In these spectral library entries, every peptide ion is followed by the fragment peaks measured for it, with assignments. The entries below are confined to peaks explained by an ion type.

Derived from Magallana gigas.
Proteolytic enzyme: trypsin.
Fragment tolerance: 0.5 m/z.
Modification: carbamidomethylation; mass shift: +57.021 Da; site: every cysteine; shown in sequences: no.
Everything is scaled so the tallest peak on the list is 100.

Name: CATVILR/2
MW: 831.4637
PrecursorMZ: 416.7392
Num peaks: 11
175.14 4 y1
204.09 4 a2
232.12 6 b2
288.27 3 y2
333.25 3 b3
401.37 7 y3
402.42 1 y3 isotope
407.61 100 precursor-H2O++
500.37 8 y4
501.40 1 y4 isotope
601.40 20 y5
Reliability: high, 98%

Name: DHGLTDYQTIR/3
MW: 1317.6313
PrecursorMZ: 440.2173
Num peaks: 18
136.15 7 Imm-Y
175.15 12 y1
288.24 15 y2
331.96 44 y5-H2O++
371.33 94 y3-H2O
389.39 67 y3
390.41 9 y3 isotope
401.83 100 b7++
434.29 31 precursor-H2O+++
456.92 29 b8-H2O++
465.89 80 b8++
499.33 33 y4-H2O
517.15 70 y4
518.31 10 y4 isotope
639.30 62 b6
640.34 13 b6 isotope
680.42 5 y5
802.32 20 b7
Reliability: high, 99%

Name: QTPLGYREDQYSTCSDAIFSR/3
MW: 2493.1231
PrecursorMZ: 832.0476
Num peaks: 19
409.29 9 y3
521.95 17 b9-H2O++ or y4
593.30 8 y5
708.37 7 y6
755.83 27 y19+++
795.39 12 y7
942.60 11 b16-H2O++
955.41 11 y8
956.41 7 y8 isotope
1028.12 12 y17++
1043.54 9 b18++ or b9-NH3
1056.52 8 y9
1057.38 4 y9 isotope
1133.16 100 y19++
1143.44 10 y10
1144.42 4 y10 isotope
1171.48 9 b10-NH3
1172.58 4 b10-NH3 isotope
1434.65 4 y12
Reliability: high, 99%

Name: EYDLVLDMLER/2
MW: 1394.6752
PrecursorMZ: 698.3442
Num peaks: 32
304.21 9 y2
390.20 5 b3-H2O
408.21 4 b3
417.27 8 y3
493.20 3 a4
503.21 25 b4-H2O
504.21 3 b4-H2O isotope
521.13 8 b4
548.26 12 y4
602.20 37 b5-H2O
603.27 7 b5-H2O isotope
620.23 23 b5
621.30 4 b5 isotope
663.29 46 y5
664.36 6 y5 isotope
689.10 10 precursor-H2O++
733.30 11 b6
734.36 3 b6 isotope
776.38 100 y6
777.40 23 y6 isotope
830.40 4 b7-H2O
848.26 6 b7
875.45 38 y7
876.50 11 y7 isotope
988.47 6 y8
1074.46 4 b9-H2O
1075.53 2 b9-H2O isotope
1092.36 7 b9
1093.44 3 b9 isotope
1103.50 8 y9
1104.47 3 y9 isotope
1221.47 3 b10
Reliability: high, 99%